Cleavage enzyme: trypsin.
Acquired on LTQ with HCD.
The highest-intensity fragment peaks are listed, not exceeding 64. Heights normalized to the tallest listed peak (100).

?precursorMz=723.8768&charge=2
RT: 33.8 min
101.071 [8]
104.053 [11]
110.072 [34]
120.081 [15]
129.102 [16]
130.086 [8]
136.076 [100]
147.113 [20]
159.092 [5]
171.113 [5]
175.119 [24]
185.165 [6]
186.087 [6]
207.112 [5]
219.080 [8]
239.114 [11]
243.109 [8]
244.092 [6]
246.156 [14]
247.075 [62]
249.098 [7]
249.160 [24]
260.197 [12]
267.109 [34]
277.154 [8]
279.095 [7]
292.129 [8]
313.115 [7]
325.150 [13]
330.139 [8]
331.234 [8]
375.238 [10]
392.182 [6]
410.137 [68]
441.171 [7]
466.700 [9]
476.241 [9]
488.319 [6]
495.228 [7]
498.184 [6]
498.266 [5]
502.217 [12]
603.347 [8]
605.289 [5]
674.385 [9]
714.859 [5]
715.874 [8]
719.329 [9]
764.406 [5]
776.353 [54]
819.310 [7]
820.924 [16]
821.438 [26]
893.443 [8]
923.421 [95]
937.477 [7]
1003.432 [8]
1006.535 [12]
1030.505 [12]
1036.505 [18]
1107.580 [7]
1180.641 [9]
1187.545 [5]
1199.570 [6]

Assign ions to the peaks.
101.071 = imm. Q, 110.072 = imm. H, 129.102 = y1-H2O, 130.086 = y1-NH3, 136.076 = imm. Y, 147.113 = y1, 239.114 = a2, 249.098 = b2-H2O, 260.197 = y2, 267.109 = b2, 331.234 = y3, 466.700 = b7++, 502.217 = b8++, 819.310 = b6, 1003.432 = b8, 1180.641 = y10, 1187.545 = b10

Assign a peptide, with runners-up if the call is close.
HETC[Carbamidomethyl]YQIALAIK (prob. 0.99)

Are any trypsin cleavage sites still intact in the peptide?
No.